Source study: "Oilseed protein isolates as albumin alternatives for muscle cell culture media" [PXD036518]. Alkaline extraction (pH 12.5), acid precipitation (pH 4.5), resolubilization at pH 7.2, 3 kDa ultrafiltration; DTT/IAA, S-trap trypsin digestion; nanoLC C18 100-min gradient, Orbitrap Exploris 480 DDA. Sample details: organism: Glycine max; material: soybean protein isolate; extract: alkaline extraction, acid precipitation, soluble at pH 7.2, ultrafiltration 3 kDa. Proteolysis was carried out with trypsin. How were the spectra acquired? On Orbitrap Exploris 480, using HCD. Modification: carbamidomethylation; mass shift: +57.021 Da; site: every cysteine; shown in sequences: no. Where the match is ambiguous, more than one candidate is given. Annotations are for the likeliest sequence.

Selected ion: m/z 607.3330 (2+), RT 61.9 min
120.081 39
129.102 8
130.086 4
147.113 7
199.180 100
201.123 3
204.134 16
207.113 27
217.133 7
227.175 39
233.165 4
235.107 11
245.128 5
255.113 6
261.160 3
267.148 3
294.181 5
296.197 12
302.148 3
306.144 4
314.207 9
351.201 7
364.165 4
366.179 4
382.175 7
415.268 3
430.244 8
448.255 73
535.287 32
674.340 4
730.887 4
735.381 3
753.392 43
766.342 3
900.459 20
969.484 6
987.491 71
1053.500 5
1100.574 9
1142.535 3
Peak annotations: 147.113 is y1 | 204.134 is y2 | 351.201 is y3 | 448.255 is y4 | 535.287 is y5 | 753.392 is y7 | 900.459 is y8 | 987.491 is y9 | 1100.574 is y10 | 227.175 is b2 | 314.207 is b3 | 129.102 is y1-H2O | 130.086 is y1-NH3 | 430.244 is y4-H2O | 735.381 is y7-H2O | 969.484 is y9-H2O | 296.197 is b3-H2O | 199.180 is a2 | 201.123 is int(LS) | 207.113 is int(SF-CO) | 217.133 is int(PF-CO) | 235.107 is int(SF) | 245.128 is int(PF) | 302.148 is int(PFG) | 306.144 is int(FAS) | 364.165 is int(SFF-H2O) | 366.179 is int(FFA) | 382.175 is int(SFF) | 120.081 is immonium F
Best candidate: LLSFFASPFGK, probability 99%
Modifications: none; Share of listed intensity explained: 93%; Cleavages seen: 9 of 10; Precursor neutral mass: 1212.651 Da; Order not shown by the fragments: F5-A6